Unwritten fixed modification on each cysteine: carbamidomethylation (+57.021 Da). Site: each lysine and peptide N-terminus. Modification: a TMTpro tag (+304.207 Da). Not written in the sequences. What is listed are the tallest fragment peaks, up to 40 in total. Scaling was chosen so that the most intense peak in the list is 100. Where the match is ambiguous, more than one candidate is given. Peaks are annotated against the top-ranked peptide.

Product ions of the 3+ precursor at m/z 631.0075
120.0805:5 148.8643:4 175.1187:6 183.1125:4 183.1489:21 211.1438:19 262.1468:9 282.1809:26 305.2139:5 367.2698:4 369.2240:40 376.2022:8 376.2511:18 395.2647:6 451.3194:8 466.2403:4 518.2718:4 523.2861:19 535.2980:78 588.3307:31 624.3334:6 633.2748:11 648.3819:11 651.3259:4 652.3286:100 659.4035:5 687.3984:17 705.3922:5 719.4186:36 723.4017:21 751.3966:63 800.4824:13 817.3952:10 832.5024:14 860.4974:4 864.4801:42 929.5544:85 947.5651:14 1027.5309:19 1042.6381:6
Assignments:
| m/z | ion |
|---|---|
| 175.1187 | y1 |
| 369.2240 | y3 |
| 633.2748 | y5 |
| 817.3952 | y7 |
| 1027.5309 | y9 |
| 376.2511 | b1 |
| 523.2861 | b2 |
| 652.3286 | b3 |
| 751.3966 | b4 |
| 864.4801 | b5 |
| 535.2980 | y5-H3PO4 |
| 648.3819 | y6-H3PO4 |
| 719.4186 | y7-H3PO4 |
| 832.5024 | y8-H3PO4 |
| 929.5544 | y9-H3PO4 |
| 1042.6381 | y10-H3PO4 |
| 588.3307 | b3-CH4SO |
| 687.3984 | b4-CH4SO |
| 800.4824 | b5-CH4SO |
| 624.3334 | a3 |
| 723.4017 | a4 |
| 183.1489 | LP-CO internal |
| 211.1438 | LP internal |
| 282.1809 | PLA internal |
| 395.2647 | LPLA internal |
| 305.2139 | cleaved tag |
First choice: AM(ox)EVLPLALPS(ph)PPR (0.99)
Modifications: oxidation on M2 and phosphorylation on S11 | Formula: C76[13C]7H141N18[15N]2O25PS | Calculated mass: 1890.0011 Da | Error: -0.2 ppm | Matched intensity: 90% | Backbone bonds with an ion: 9 of 13 | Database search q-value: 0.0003 | Order not fixed by the main ion series: P6-L7, A8-L9, P10-S11

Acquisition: Organism of origin: Mus musculus. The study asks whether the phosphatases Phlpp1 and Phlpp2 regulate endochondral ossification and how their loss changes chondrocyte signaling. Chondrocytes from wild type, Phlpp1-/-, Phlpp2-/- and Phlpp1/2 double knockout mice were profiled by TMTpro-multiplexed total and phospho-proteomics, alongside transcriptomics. Cleavage enzyme: trypsin. Which instrument? Orbitrap Fusion Lumos.